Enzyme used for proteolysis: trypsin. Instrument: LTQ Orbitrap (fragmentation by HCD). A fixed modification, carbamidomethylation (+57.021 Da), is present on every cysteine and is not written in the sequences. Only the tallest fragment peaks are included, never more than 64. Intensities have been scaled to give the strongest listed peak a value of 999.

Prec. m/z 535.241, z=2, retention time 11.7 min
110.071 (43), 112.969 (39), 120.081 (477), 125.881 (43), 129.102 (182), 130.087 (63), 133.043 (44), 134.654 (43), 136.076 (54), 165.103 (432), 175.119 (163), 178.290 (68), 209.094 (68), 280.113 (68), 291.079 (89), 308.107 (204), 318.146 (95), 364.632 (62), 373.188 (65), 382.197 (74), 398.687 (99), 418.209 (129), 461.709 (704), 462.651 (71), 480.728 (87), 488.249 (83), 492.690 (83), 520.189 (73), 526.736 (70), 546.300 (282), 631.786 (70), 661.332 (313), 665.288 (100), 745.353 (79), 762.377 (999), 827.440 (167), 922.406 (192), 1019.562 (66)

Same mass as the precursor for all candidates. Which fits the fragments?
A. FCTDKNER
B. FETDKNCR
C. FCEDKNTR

FCTDKNER, listed as A. Totals of matched b and y ions: 8 for A, 3 for B and 5 for C.

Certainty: near certain
Ion assignments: 762.38 = y6, 461.71 = y7²⁺, 120.08 = Imm-F, 661.33 = y5, 546.30 = y4, 308.11 = b2, 922.41 = y7, 175.12 = y1, 418.21 = y3, 745.35 = y6-NH3, 526.74 = prec-NH3²⁺, 280.11 = a2, 133.04 = Imm-C(cam)